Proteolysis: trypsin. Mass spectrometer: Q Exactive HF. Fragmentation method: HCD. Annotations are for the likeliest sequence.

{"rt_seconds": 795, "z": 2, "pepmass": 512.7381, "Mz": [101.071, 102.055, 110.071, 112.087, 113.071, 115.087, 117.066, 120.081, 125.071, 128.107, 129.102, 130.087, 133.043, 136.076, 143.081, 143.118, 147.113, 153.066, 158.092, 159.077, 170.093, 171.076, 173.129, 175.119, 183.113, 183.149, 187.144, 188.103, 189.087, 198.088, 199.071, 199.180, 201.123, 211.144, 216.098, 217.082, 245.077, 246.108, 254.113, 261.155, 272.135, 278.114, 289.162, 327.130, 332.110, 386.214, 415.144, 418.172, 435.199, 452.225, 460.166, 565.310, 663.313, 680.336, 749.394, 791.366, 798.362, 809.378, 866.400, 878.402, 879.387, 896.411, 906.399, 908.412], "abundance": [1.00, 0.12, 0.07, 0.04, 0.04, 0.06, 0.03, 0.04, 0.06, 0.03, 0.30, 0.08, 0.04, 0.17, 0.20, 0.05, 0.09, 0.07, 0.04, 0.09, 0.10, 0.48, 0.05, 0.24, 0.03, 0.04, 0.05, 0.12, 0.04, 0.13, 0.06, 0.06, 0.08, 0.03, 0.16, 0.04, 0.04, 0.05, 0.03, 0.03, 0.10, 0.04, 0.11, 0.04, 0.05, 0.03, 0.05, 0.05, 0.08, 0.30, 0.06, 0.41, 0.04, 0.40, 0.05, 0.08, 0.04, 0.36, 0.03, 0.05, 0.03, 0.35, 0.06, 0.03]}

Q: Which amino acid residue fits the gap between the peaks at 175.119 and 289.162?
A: The difference is 114.043, which corresponds to asparagine (N), residue mass 114.043.

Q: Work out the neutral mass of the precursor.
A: The value is 1023.462 Da, the product of (m/z − 1.00728) and 2.

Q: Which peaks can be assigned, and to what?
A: 175.119 = y1 +R | 289.162 = y2 +N | 452.225 = y3 +Y | 565.310 = y4 +I | 680.336 = y5 +D | 809.378 = y6 +E | 896.411 = y7 +S | 216.098 = b2 +(cam)-AS | 460.166 = b4 +ED | 158.092 = y1-NH3 | 272.135 = y2-NH3 | 435.199 = y3-NH3 | 663.313 = y5-NH3 | 791.366 = y6-H2O | 878.402 = y7-H2O | 879.387 = y7-NH3 | 198.088 = b2-H2O | 327.130 = b3-H2O | 101.071 = a1 | 188.103 = a2 | 189.087 = internal-SE-CO | 199.071 = internal-SE-H2O | 217.082 = internal-SE | 245.077 = internal-ED | 278.114 = internal-YN | 332.110 = internal-SED | 102.055 = immonium E | 112.087 = immonium R-NH3 | 136.076 = immonium Y

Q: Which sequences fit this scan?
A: (cam)-ASEDIYNR
Chance of being right: 85%

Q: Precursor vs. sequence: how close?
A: That is an error of -0.5 ppm, since the calculated m/z is 512.7383.

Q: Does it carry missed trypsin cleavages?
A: None present.